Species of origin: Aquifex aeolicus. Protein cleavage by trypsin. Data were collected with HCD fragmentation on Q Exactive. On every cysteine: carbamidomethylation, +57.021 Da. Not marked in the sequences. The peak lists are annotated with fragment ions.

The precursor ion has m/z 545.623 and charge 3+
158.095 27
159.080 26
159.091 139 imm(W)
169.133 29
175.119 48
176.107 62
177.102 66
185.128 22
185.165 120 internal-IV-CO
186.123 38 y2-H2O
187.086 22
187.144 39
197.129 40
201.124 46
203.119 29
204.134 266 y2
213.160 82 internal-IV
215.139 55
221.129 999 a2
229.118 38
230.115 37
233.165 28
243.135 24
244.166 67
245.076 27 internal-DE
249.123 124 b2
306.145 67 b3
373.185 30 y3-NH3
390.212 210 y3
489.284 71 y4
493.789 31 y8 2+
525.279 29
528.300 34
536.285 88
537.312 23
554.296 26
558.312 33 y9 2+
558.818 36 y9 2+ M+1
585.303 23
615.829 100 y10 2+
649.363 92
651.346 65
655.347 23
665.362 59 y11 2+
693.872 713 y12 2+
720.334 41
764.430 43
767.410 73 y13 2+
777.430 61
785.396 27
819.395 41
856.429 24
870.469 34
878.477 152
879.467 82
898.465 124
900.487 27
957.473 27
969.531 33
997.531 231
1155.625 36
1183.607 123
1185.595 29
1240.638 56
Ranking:
1. TFGVDEDRLIVWGK [very strong, 99%]
PTMs: none
Calculated monoisotopic mass: 1633.8464 Da
Cleavages seen: 9 of 13
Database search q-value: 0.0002
Protein match: Reverse gyrase 1 (rgy1, O67037)
Position in protein: 139-152